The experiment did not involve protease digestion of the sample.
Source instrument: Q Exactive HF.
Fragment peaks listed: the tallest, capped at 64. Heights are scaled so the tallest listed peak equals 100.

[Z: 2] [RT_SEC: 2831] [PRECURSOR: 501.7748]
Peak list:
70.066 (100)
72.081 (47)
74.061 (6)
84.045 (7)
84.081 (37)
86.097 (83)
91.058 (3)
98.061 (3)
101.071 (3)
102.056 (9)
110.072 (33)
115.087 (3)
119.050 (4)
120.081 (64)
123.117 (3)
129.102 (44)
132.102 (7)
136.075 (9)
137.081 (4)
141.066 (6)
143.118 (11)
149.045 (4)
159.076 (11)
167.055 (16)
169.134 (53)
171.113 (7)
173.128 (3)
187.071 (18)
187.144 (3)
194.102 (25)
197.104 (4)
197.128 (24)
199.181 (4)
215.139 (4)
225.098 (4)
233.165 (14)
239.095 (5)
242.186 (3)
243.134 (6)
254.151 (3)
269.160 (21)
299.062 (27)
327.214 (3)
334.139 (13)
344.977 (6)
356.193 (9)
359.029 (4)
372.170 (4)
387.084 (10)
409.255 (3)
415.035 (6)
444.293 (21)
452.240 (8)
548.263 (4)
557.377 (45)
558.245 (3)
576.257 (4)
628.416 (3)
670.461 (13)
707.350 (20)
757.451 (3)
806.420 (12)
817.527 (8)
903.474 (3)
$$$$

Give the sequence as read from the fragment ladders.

The precursor appears at m/z 501.7748 with charge 2+; its neutral mass is 1001.535 Da.

In the y series, reading runs from the C-terminus and begins at water plus a proton (19.018):
y1 132.102: +113.084 = L/I
y2 269.160: +137.058 = H
y3 356.193: +87.033 = S
y 707.350: +351.157 = an unread stretch
y 806.420: +99.070 = V
y 903.474: +97.054 = P
Intact peptide (MH+) less the final y ion: 99.07 = V

Putting the steps together: VPV[351.157]SHL. This is not a full sequence. Mass does not tell L from I, so L stands for either.

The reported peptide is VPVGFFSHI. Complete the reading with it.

351.157: GFF, 351.158 by calculation
Calculated mass 1001.533 Da; observed 1001.535 Da.

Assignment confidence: high
Fragment matches: 70.066 is immonium P; 86.097 is immonium L/I; 120.081 is immonium F; 169.134 is a2; 72.081 is immonium V; 110.072 is immonium H; 197.128 is b2; 269.160 is y2; 707.350 is y6; 806.420 is y7; 356.193 is y3; 452.240 is y8 2+; 132.102 is y1; 225.098 is int SH; 197.104 is int SH-CO; 254.151 is int PVG; 903.474 is y8